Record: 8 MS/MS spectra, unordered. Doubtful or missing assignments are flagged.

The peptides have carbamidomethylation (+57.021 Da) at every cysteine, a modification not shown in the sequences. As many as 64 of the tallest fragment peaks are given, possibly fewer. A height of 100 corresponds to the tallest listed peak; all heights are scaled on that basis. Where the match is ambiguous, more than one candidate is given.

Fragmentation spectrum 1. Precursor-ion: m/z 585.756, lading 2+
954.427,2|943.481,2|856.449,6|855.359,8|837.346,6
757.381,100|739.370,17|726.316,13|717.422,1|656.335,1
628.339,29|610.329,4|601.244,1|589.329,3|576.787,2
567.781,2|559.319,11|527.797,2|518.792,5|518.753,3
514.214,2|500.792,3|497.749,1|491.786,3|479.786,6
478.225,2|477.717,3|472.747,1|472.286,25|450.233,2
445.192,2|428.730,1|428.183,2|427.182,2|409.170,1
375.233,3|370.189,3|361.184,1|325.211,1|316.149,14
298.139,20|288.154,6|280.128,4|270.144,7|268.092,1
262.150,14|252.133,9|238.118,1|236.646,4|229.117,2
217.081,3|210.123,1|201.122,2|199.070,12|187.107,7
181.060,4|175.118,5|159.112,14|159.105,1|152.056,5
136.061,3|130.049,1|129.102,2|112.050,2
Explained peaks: 175.118: y1+; 262.150: y2+; 375.233: y3+; 472.286: y4+; 559.319: y5+; 726.316: y6+; 855.359: y7+; 428.183: y7++; 954.427: y8+; 477.717: y8++; 130.049: b1+; 217.081: b2+; 316.149: b3+; 445.192: b4+; 628.339: y6-H3PO4+; 757.381: y7-H3PO4+; 837.346: y7-H2O+; 856.449: y8-H3PO4+; 428.730: y8-H3PO4++; 943.481: y9-H3PO4+; 199.070: b2-H2O+; 298.139: b3-H2O+; 427.182: b4-H2O+; 514.214: b5-H3PO4+; 601.244: b6-H3PO4+; 288.154: a3+; 159.112: int. SV-CO; 187.107: int. SV; 201.122: int. IS; 229.117: int. VE; 478.225: y8++ isotope
Putative peptide: (ac)-SSVES(ph)SPISR (moderate, 80%); else (ac)-SSVESS(ph)PISR (very low, 15%)
Localization is not certain.
Precursor neutral mass: 1169.497 Da

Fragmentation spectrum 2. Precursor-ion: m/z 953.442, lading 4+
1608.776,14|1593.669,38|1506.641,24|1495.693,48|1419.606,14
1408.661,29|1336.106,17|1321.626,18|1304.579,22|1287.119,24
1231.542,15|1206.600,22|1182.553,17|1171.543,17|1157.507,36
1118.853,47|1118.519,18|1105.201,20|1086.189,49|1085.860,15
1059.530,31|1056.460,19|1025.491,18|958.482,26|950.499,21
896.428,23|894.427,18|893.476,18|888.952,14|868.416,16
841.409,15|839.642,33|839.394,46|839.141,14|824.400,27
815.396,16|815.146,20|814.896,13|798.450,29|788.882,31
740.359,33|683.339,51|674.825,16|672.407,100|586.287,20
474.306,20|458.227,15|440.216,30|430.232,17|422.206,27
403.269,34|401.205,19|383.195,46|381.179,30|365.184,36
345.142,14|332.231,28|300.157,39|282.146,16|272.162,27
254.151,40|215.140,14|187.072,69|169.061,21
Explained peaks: 332.231: y3+; 403.269: y4+; 474.306: y5+; 672.407: y7+; 896.428: y9+; 1056.460: y10+; 1157.507: y11+; 1304.579: y12+; 1419.606: y13+; 1506.641: y14+; 1593.669: y15+; 1336.106: y26++; 1118.519: y33+++; 187.072: b2+; 300.157: b3+; 401.205: b4+; 458.227: b5+; 798.450: y9-H3PO4+; 958.482: y10-H3PO4+; 1059.530: y11-H3PO4+; 1206.600: y12-H3PO4+; 1321.626: y13-H3PO4+; 1408.661: y14-H3PO4+; 1495.693: y15-H3PO4+; 1608.776: y16-H3PO4+; 1287.119: y26-H3PO4++; 169.061: b2-H2O+; 282.146: b3-H2O+; 383.195: b4-H2O+; 440.216: b5-H2O+; 894.427: b19-H2O++; 272.162: a3+; 430.232: a5+; 215.140: int. IT; 381.179: int. PPAD; 586.287: int. PADSSK; 1118.853: y33+++ isotope
Putative peptide: EGITGPPADSSKPIGPDDAIDALSSDFTCGS(ph)PTAAGKK (very high, 99%)
Mods: phosphorylation on S31; Molecular formula: C158H253N42O63PS; Precursor neutral mass: 3809.739 Da

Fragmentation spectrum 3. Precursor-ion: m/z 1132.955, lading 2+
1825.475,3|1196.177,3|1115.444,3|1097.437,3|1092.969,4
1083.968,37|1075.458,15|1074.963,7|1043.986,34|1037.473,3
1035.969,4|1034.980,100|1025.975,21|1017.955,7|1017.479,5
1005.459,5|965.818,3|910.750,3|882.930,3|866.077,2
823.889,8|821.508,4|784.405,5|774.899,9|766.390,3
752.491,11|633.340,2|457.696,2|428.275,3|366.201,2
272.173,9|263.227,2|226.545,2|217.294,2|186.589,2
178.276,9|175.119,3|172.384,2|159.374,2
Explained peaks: nothing assigned
Putative peptide: no peptide assigned
Precursor neutral mass: 2263.895 Da

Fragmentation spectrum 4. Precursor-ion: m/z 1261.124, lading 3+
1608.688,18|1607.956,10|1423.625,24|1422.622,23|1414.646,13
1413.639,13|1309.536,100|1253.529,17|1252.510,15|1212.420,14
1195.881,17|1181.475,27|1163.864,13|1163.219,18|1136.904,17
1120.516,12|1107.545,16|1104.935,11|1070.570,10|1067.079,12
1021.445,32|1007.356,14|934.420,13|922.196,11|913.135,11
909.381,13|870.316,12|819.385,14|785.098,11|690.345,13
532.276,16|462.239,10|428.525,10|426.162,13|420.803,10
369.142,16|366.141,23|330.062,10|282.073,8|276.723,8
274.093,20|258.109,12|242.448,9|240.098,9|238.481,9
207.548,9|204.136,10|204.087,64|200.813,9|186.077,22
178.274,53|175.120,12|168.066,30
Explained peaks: nothing assigned
Putative peptide: not identified
Precursor neutral mass: 3780.350 Da

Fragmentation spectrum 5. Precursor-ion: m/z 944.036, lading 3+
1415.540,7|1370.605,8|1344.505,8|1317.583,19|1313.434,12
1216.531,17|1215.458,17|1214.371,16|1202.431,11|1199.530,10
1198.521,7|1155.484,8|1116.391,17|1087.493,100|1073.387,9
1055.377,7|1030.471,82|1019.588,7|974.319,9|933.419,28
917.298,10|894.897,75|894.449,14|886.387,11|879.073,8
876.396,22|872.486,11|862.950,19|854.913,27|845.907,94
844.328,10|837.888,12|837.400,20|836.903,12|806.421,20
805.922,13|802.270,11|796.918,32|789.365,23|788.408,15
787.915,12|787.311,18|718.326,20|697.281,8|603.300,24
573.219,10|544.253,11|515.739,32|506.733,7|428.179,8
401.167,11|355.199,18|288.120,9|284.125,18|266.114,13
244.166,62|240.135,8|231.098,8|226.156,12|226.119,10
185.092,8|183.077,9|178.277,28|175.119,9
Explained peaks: 244.166: y2+; 603.300: y5+; 718.326: y6+; 789.365: y7+; 876.396: y8+; 933.419: y9+; 1030.471: y10+; 515.739: y10++; 1087.493: y11+; 544.253: y11++; 1216.531: y12+; 1317.583: y13+; 894.897: y18++; 1344.505: y26++; 240.135: b3+; 1214.371: b12+; 1313.434: b13+; 226.156: y2-H2O+; 355.199: y3-H2O+; 506.733: y10-H2O++; 1198.521: y12-H2O+; 1370.605: y14-H2O+; 886.387: y18-NH3++; 697.281: b8-H3PO4+; 1116.391: b12-H3PO4+; 1215.458: b13-H3PO4+; 1415.540: b15-H3PO4+; 231.098: int. TE; 266.114: int. EGP-H2O; 284.125: int. EGP; 288.120: int. TEG; 401.167: int. DGVE; 428.179: int. PGSAD; 1199.530: y12-H2O+ isotope
Putative peptide: AAPS(ph)SEGDSCDGVEATEGPGSADTEEPK (low, 45%); else AAPSS(ph)EGDSCDGVEATEGPGSADTEEPK (low, 40%); else AAPSSEGDS(ph)CDGVEATEGPGSADTEEPK (very low, 10%)
Localization is not certain.
Precursor neutral mass: 2829.086 Da

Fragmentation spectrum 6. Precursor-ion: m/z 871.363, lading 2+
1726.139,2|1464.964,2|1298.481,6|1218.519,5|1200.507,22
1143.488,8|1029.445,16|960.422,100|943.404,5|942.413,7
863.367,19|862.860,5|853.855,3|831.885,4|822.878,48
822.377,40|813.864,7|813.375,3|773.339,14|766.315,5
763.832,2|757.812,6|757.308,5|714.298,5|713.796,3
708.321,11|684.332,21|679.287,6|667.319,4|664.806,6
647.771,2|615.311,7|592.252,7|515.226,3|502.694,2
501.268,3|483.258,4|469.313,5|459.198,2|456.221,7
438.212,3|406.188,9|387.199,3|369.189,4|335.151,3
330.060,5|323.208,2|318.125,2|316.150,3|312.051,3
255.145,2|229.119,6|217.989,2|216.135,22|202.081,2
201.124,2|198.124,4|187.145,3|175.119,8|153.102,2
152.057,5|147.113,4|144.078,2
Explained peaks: 175.119: y1+; 335.151: y2+; 406.188: y3+; 592.252: y5+; 679.287: y6+; 766.315: y7+; 863.367: y8+; 960.422: y9+; 1298.481: y12+; 713.796: y13++; 757.308: y14++; 229.119: b2+; 316.150: b3+; 501.268: b5+; 615.311: b6+; 318.125: y2-NH3+; 942.413: y9-H2O+; 943.404: y9-NH3+; 1029.445: y10-H3PO4+; 515.226: y10-H3PO4++; 1143.488: y11-H3PO4+; 1200.507: y12-H3PO4+; 664.806: y13-H3PO4++; 708.321: y14-H3PO4++; 483.258: b5-H2O+; 684.332: b7-H3PO4+; 201.124: a2+; 822.377: prec-H3PO4++; 862.860: prec-NH3++; 198.124: int. SK-H2O; 216.135: int. SK; 387.199: int. SKGN; 714.298: y13++ isotope; 757.812: y14++ isotope; 822.878: prec-H3PO4++ isotope
Putative peptide: VESKGNS(ph)PPSSGEACR (very high, 99%)
Mods: phosphorylation on S7; Molecular formula: C65H109N22O30PS; Precursor neutral mass: 1740.711 Da

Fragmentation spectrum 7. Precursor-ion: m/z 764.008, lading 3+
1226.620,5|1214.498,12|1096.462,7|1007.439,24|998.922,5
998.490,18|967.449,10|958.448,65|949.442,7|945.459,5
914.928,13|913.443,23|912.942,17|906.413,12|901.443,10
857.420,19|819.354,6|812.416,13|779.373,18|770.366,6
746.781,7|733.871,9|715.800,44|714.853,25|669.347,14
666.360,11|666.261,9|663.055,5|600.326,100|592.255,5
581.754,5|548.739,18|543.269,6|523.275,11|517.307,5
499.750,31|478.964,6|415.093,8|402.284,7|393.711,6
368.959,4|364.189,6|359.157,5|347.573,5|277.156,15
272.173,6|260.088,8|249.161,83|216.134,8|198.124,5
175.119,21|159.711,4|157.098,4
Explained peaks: nothing assigned
Putative peptide: unassigned
Precursor neutral mass: 2289.002 Da

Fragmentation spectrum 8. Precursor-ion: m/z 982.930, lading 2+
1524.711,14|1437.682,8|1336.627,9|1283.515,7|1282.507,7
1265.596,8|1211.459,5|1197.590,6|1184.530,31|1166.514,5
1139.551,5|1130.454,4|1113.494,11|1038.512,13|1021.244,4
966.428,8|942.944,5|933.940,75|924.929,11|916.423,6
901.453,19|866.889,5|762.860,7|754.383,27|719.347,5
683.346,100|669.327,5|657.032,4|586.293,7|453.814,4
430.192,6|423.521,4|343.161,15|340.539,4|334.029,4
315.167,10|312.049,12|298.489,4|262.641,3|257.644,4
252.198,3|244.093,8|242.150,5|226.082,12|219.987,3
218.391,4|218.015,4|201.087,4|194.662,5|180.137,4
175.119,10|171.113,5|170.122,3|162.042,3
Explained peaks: 175.119: y1+; 586.293: y5+; 683.346: y6+; 754.383: y7+; 901.453: y8+; 1038.512: y9+; 1139.551: y10+; 244.093: b2+; 343.161: b3+; 430.192: b4+; 1282.507: b12+; 1265.596: y12-H3PO4+; 1336.627: y13-H3PO4+; 1437.682: y14-H3PO4+; 719.347: y14-H3PO4++; 1524.711: y15-H3PO4+; 762.860: y15-H3PO4++; 226.082: b2-H2O+; 966.428: b10-H3PO4+; 1113.494: b11-H3PO4+; 1184.530: b12-H3PO4+; 315.167: a3+; 933.940: prec-H3PO4++; 1283.515: b12+ isotope
Putative peptide: (ac)-SNVSTAS(ph)GTHFAPPQADR (high, 90%)
Mods: acetylation on the N-terminus and phosphorylation on S7; Molecular formula: C79H122N25O32P; Precursor neutral mass: 1963.845 Da

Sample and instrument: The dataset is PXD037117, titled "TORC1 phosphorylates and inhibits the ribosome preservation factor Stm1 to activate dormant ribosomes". Organisms in this study: Saccharomyces cerevisiae and Homo sapiens. MS used: Orbitrap Fusion Lumos.